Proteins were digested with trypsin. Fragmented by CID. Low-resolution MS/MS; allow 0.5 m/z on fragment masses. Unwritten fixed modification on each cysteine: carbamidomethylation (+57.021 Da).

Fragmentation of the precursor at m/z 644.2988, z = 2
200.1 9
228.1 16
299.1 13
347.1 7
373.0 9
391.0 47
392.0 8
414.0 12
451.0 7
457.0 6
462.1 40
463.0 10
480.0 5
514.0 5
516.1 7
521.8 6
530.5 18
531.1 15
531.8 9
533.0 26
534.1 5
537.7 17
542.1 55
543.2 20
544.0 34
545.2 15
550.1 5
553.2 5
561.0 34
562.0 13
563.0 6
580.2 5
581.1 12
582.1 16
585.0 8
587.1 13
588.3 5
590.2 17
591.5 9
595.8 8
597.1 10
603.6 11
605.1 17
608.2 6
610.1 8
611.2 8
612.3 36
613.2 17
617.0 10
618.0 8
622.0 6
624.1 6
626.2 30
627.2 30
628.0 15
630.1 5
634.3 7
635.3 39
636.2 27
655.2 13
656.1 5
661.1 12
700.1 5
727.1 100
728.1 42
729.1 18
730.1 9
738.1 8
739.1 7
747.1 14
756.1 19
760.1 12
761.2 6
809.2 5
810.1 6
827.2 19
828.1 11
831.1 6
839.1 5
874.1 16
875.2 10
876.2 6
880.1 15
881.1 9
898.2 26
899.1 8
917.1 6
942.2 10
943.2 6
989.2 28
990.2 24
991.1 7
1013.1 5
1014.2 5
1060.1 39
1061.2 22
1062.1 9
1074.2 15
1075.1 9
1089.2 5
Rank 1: NLADM[+15.9949]PPDEAAK
Certainty: near certain, 99%
Alternative assignments: nothing close
Elemental formula: C53H86N14O21S; Calculated mass: 1286.5813 Da; Mass error: +1.4 ppm; Matched intensity: 32%; Backbone bonds with an ion: 6 of 11; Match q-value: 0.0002; Precursor neutral mass: 1286.583 Da
Peak identities: 299.1 (b3); 414.0 (b4); 516.1 (y5-NH3); 533.0 (y5); 534.1 (y5 13C); 544.0 (b5-NH3); 545.2 (b5-NH3 13C); 561.0 (b5); 562.0 (b5 13C); 587.1 (y11(2+)); 635.3 (precursor-H2O(2+)); 727.1 (y7); 728.1 (y7 13C); 738.1 (b7-NH3); 874.1 (y8); 875.2 (y8 13C); 989.2 (y9); 1060.1 (y10); 1061.2 (y10 13C)